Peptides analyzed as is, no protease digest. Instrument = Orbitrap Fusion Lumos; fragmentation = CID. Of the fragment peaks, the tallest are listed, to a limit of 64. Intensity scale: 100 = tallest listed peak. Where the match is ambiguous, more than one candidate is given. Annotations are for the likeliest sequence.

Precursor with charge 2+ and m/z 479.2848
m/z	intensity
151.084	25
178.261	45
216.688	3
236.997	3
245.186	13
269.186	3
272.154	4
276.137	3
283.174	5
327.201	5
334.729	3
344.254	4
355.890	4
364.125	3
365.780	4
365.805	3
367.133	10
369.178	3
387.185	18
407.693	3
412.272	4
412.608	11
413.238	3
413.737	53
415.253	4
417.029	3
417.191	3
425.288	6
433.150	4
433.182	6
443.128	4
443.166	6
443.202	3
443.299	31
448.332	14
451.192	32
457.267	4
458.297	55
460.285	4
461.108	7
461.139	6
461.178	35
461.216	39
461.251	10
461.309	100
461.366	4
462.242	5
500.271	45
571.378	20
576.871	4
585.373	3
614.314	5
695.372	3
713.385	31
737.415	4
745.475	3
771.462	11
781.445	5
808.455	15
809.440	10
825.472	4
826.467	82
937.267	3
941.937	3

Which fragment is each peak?
245.186 is y2 +LI, 344.254 is y3 +V, 458.297 is y4 +N, 571.378 is y5 +I, 771.462 is y7 +AE, 387.185 is b4, 500.271 is b5 +I, 614.314 is b6 +N, 713.385 is b7 +V, 826.467 is b8 +L, 369.178 is b4-H2O, 695.372 is b7-H2O, 808.455 is b8-H2O, 809.440 is b8-NH3, 327.201 is int INV, 413.238 is int VAEI

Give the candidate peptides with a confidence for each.
SVAEINVLI (confidence 99%)

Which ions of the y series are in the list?
y2, y3, y4, y5 and y7.